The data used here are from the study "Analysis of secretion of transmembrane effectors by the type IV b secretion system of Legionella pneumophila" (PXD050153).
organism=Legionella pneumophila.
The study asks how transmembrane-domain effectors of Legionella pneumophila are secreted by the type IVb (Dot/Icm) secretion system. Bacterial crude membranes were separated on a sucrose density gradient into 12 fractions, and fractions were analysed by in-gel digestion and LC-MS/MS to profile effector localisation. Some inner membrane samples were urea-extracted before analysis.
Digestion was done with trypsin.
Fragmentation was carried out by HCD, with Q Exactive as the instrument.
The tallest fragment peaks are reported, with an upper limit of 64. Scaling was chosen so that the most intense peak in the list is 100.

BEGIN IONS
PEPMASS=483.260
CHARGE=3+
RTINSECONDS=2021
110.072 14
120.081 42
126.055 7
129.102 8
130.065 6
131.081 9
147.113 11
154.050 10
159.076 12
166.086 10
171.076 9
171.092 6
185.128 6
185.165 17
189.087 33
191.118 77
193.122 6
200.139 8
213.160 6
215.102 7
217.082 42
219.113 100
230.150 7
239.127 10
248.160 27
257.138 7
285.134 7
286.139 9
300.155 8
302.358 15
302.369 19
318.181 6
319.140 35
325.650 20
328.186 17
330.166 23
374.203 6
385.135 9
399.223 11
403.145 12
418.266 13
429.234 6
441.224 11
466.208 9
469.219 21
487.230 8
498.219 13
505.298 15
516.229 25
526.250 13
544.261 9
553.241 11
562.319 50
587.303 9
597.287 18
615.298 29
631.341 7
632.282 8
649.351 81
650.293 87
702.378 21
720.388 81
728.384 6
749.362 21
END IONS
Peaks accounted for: y1 147.113 | y2 248.160 | y4 418.266 | y5 505.298 | y6 562.319 | y7 649.351 | y8 720.388 | b2 217.082 | b3 330.166 | b4 429.234 | b5 544.261 | b6 615.298 | b7 728.384 | y1-H2O 129.102 | y2-H2O 230.150 | y7-H2O 631.341 | y8-H2O 702.378 | b5-H2O 526.250 | b6-H2O 597.287 | a2 189.087 | a6 587.303 | int(VDA) 286.139 | int(DAI) 300.155 | int(LVD) 328.186 | int(LVDA) 399.223
Candidates: {"SELVDAIASGSGLTK": "99%"}
Modifications: none
Calculated mass: 1446.7566 Da
Cleavages seen: 12 of 14
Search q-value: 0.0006
Order not fixed by the main ion series: S1-E2, G12-L13